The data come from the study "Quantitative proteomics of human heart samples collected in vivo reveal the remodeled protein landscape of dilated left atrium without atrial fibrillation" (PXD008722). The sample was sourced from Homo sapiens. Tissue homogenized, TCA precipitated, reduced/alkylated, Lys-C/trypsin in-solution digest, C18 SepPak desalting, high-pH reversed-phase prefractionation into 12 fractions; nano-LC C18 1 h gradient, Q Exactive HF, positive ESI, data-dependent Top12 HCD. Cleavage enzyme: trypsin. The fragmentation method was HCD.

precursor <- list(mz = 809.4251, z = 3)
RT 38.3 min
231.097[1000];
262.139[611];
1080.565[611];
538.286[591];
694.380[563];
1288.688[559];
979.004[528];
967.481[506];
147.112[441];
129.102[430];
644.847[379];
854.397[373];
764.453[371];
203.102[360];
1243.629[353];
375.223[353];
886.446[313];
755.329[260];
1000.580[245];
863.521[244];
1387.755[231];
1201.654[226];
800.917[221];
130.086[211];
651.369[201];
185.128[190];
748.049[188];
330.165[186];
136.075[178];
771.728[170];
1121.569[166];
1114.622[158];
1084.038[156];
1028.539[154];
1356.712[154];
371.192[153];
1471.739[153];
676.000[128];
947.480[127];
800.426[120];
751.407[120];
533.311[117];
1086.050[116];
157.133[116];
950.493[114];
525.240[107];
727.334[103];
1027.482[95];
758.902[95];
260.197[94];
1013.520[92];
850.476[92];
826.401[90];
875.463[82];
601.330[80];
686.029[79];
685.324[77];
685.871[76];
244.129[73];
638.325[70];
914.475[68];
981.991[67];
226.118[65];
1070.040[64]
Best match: LAADVGKGAAQREFHGLGDC(+57.02)IIK, probability 99%
Modified residues: carbamidomethylation on C20
Elemental formula: C105H172N32O32S
Calculated mass: 2425.2536 Da
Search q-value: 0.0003
Assigned peaks: b8-H2O (694.380) | y18^2 (979.004) | y1 (147.112) | y1-H2O (129.102) | y16^2 (886.446) | y1-NH3 (130.086) | b2 (185.128) | y21^3 (748.049) | y22^3 (771.728) | y21^2 (1121.569) | b21^2 (1084.038) | y19^2 (1028.539) | b4 (371.192) | b19^2 (947.480) | y7-H2O (800.426) | y4 (533.311) | y20^2 (1086.050) | a2 (157.133) | y17^2 (950.493) | y2 (260.197) | y8 (875.463)
Likely co-fragmented peptide: TEVSSNHVLIYLDK, charge 2, m/z 809.43; its peaks: b2 (231.097) | y2 (262.139) | b3 (330.165) | y3 (375.223) | y4 (538.286) | y5 (651.369) | b7 (755.329) | y6 (764.453) | b8 (854.397) | y7 (863.521) | b9 (967.481) | y8 (1000.580) | b10 (1080.565) | y9 (1114.622) | y10 (1201.654) | b11 (1243.629) | y11 (1288.688) | b12 (1356.712) | y12 (1387.755) | b13 (1471.739)